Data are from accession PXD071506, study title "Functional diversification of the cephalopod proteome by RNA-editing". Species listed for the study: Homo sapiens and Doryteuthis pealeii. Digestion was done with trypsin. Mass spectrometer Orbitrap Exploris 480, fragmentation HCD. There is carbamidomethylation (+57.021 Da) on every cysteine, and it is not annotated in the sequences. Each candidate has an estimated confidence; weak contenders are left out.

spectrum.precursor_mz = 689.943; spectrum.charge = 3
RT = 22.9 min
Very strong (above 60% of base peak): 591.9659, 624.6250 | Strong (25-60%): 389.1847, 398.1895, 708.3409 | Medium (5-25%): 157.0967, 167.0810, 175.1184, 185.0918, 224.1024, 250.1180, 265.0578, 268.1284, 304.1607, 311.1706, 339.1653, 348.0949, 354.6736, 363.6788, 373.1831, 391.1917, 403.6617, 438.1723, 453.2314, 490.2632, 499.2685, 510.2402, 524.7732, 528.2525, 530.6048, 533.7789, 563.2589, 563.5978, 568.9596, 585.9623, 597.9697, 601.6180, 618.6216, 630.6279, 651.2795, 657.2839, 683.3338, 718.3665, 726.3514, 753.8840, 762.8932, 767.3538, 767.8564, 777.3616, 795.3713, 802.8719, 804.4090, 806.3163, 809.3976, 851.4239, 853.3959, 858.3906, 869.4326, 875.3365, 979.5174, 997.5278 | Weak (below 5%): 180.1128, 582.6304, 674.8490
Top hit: S(+79.97)PTASEKSVKS(+79.97)PTHS(+79.97)ER
Conf.: 55%
Not ruled out: S(+79.97)PTASEKSVKS(+79.97)PT(+79.97)HSER, probability 40%
These differ only in where the modification sits.
Protein match: Neurofilament protein (NF220, Q25388); Position in protein: 779-795; Measured neutral mass: 2066.807 Da
Explained peaks (best match):
167.0810 → b2-H3PO4
175.1184 → y1
265.0578 → b2
268.1284 → b3-H3PO4
304.1607 → y2
339.1653 → b4-H3PO4
348.0949 → b3-H2O
354.6736 → y6-H3PO4++
373.1831 → y3-H3PO4
403.6617 → y6++
438.1723 → y7-H3PO4++
499.2685 → b10-H3PO4++
510.2402 → y4-H3PO4
657.2839 → precursor-H3PO4+++
683.3338 → b7-H3PO4
708.3409 → y6-H3PO4
767.3538 → y13-H3PO4++
767.8564 → y13-H3PO4++ isotope
802.8719 → y14-H3PO4++
806.3163 → y6
853.3959 → y15-H3PO4++
869.4326 → b9-H3PO4
875.3365 → y7-H3PO4
997.5278 → b10-H3PO4